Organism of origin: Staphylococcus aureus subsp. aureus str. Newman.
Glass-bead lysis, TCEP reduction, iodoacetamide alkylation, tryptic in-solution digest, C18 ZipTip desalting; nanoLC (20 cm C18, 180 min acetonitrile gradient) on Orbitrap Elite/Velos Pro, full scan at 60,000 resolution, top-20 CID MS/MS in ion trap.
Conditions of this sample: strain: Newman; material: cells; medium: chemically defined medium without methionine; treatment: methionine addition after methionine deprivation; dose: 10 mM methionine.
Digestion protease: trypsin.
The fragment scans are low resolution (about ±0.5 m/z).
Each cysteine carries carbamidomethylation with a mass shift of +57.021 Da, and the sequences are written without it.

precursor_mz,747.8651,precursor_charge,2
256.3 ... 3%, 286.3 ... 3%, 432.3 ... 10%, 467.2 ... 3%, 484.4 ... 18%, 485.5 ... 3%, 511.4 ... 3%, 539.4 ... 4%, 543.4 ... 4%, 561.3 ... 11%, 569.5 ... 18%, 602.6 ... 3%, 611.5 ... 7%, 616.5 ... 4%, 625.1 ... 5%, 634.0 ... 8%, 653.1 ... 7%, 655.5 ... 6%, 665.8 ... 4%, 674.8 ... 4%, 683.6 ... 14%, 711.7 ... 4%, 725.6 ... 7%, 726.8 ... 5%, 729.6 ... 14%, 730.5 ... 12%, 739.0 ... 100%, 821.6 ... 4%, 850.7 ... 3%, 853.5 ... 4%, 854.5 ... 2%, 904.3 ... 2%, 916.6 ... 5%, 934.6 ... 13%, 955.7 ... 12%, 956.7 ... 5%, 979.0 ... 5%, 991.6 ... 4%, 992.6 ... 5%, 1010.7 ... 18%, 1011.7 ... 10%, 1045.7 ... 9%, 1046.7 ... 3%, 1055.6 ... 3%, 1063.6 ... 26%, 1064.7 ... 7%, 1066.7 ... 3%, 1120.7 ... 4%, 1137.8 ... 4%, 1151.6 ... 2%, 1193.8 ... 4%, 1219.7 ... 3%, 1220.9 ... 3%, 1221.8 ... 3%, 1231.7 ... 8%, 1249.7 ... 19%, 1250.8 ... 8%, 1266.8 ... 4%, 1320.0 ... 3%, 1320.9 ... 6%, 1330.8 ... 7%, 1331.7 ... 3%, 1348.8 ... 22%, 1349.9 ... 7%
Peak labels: 432.3: y3 +WVK | 853.5: y6 +YEE | 1066.7: y8 +GR | 1137.8: y9 +A | 569.5: y9(2+) | 1266.8: y10 +E | 634.0: y10(2+) | 683.6: y11(2+) +V | 934.6: b8 | 1063.6: b9 +E | 1348.8: b11 +WV | 543.4: y4-18 | 991.6: y7-18 | 992.6: y7-17 | 1120.7: y9-17 | 916.6: b8-18 | 1045.7: b9-18 | 1231.7: b10-18 | 1330.8: b11-18 | 1249.7: b10 or y10-17 | 739.0: precursor-18(2+) | 854.5: y6+i | 1046.7: b9-18+i | 1064.7: b9+i | 1349.9: b11+i
Best hit: EVEAGRYEEWVK (99%)
Chemical formula: C67H99N17O22
Explained intensity: 58%
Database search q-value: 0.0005
Source protein: Valine--tRNA ligase (valS, A6QHJ8)
Protein's organism: Staphylococcus aureus
Observed mass: 1493.716 Da